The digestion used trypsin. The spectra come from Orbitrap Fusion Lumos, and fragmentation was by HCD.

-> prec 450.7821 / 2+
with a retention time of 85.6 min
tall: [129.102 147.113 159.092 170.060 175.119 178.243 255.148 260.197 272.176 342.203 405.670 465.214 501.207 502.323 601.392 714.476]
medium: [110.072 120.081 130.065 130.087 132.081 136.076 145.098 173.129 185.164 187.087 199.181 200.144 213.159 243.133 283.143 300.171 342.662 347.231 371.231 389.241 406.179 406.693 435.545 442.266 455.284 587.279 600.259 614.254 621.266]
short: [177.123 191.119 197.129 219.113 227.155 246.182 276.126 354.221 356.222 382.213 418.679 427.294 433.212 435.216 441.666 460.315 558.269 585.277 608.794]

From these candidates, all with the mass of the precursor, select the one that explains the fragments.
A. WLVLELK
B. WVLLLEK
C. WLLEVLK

A, which is WLVLELK. Ion matches (b and y): 7 for A, 4 for B and 5 for C.

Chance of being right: 99%
Annotated peaks:
147.113  y1 +K
260.197  y2 +L
389.241  y3 +E
502.323  y4 +L
601.392  y5 +V
714.476  y6 +L
300.171  b2 +WL
129.102  y1-H2O
130.087  y1-NH3
371.231  y3-H2O
272.176  a2
442.266  precursor-NH3^2
342.203  int. VLE
455.284  int. LVLE
159.092  immonium W